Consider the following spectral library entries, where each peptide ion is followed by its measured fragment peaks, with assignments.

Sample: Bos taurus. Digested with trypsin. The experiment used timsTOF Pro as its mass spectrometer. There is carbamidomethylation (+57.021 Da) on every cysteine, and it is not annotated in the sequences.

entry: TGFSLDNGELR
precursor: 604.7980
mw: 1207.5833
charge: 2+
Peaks
236.116 <60>
261.129 <83>
275.121 <63>
282.144 <71>
288.198 <66> [y2]
288.208 <48>
294.114 <48>
329.796 <76>
341.178 <61>
359.206 <96>
363.091 <60>
364.765 <48>
371.781 <100>
372.790 <48>
375.162 <216> [b4-H2O]
375.780 <62>
394.173 <80>
400.201 <61> [y7-NH3^2]
416.133 <51>
417.234 <122>
427.717 <50>
441.719 <118>
445.713 <96>
456.251 <47> [y4-H2O]
463.691 <47>
463.715 <50>
470.700 <53>
473.802 <62>
474.260 <130> [y4]
479.263 <58>
481.180 <47>
488.247 <51> [b5-H2O]
491.668 <64>
502.711 <50>
511.215 <76>
520.241 <58>
527.744 <49>
531.231 <86>
551.711 <59>
582.775 <52>
582.790 <65>
583.222 <59>
588.306 <373> [y5]
589.287 <56>
595.234 <63>
595.793 <204> [parent-H2O^2]
643.189 <48>
680.360 <78>
692.361 <50>
703.332 <999> [y6]
721.305 <51>
741.294 <67>
764.315 <55>
804.383 <61>
816.416 <888> [y7]
832.356 <71>
886.448 <67>
903.448 <806> [y8]
905.463 <134>
941.461 <52>
975.493 <63>
1044.490 <51>
1050.521 <105> [y9]
1107.523 <86> [y10]
END
Probability: 99%